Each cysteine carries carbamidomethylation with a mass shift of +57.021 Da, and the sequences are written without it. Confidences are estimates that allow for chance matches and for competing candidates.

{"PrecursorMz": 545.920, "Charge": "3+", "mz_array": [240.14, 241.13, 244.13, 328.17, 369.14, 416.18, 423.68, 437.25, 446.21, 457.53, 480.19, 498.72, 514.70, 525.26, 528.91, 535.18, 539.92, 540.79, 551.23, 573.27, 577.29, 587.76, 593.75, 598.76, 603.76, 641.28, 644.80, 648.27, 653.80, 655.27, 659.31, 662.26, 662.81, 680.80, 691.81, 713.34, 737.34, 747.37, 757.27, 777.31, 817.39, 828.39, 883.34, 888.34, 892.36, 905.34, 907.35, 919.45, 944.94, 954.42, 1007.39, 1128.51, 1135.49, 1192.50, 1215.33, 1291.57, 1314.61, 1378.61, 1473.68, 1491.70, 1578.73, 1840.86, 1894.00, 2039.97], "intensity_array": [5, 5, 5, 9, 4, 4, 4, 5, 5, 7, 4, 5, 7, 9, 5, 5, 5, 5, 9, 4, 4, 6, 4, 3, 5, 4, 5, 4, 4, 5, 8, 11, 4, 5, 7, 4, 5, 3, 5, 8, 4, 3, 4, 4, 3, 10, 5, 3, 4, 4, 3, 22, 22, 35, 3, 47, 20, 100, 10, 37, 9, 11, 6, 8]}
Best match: GSLSVGDKDHM(ox)CSVK
P(correct): 98%
Modified residues: oxidation on M11; Explained intensity: 57%; Bonds covered: 7 of 14; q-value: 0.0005; Source protein: Prostacyclin synthase (PTGIS, Q16647); Protein positions: 220-234; Taxon: Homo sapiens; Order not fixed by the main ion series: D7-K8, D9-K15
Assigned peaks: 892.36 -> y7; 1135.49 -> y9; 1192.50 -> y10; 1291.57 -> y11; 1378.61 -> y12; 1491.70 -> y13; 1578.73 -> y14; 713.34 -> y6-CH4SO; 1128.51 -> y10-CH4SO; 587.76 -> y10-H2O++; 1314.61 -> y12-CH4SO; 680.80 -> y12-H2O++; 1473.68 -> y13-H2O; 737.34 -> y13-H2O++; 240.14 -> b3-H2O; 539.92 -> precursor-H2O+++; 416.18 -> GDKD internal

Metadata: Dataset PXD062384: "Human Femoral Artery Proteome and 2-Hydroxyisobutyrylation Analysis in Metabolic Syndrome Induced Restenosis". Organism: Homo sapiens. Enzymatic digestion was performed using trypsin. What were the spectra measured on? timsTOF Pro. Processing: isotope clusters collapsed and converted to charge 1; other peaks left as measured.